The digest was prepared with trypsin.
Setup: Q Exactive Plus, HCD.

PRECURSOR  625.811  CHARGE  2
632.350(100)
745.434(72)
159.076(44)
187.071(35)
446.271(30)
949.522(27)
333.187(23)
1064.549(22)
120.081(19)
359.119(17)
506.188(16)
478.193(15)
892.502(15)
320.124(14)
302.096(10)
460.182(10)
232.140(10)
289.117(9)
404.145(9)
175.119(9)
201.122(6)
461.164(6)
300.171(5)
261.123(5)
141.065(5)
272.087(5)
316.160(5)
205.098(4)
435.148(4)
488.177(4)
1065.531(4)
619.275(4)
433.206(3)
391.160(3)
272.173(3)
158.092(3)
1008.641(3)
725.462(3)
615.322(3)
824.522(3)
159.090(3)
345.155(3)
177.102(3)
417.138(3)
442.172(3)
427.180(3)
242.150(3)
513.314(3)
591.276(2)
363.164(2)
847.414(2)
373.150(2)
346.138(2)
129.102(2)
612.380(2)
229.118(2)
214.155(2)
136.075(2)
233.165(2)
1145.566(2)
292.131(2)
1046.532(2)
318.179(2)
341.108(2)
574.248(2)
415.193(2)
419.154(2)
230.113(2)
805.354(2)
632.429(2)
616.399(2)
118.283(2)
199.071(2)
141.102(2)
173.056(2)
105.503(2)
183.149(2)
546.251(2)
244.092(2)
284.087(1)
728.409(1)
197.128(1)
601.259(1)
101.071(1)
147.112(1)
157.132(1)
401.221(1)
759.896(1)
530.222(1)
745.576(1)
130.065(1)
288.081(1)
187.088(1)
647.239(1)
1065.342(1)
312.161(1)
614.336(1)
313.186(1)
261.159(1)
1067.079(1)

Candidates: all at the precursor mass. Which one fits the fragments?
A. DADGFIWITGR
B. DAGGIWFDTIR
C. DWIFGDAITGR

Final answer: A, DADGFIWITGR. b and y ion matches: 15 for A, 4 for B and 7 for C.

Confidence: 99%
Interpreted peaks: {"120.081": "F immonium", "158.092": "y1-NH3", "159.076": "a2", "159.090": "W immonium", "173.056": "internal DG", "175.119": "y1", "177.102": "internal GF-CO", "187.071": "b2", "205.098": "internal GF", "232.140": "y2", "233.165": "internal FI-CO", "244.092": "internal ADG", "261.159": "internal FI", "272.173": "internal IW-CO", "284.087": "b3-H2O", "300.171": "internal IW", "302.096": "b3", "316.160": "y3-NH3", "318.179": "internal GFI", "320.124": "internal DGF", "333.187": "y3", "341.108": "b4-H2O", "359.119": "b4", "391.160": "internal ADGF", "433.206": "internal DGFI", "446.271": "y4", "478.193": "a5", "488.177": "b5-H2O", "506.188": "b5", "591.276": "a6", "601.259": "b6-H2O", "614.336": "y5-H2O", "615.322": "y5-NH3", "619.275": "b6", "632.350": "y5", "728.409": "y6-NH3", "745.434": "y6", "805.354": "b7", "892.502": "y7", "949.522": "y8", "1046.532": "y9-H2O", "1064.549": "y9"}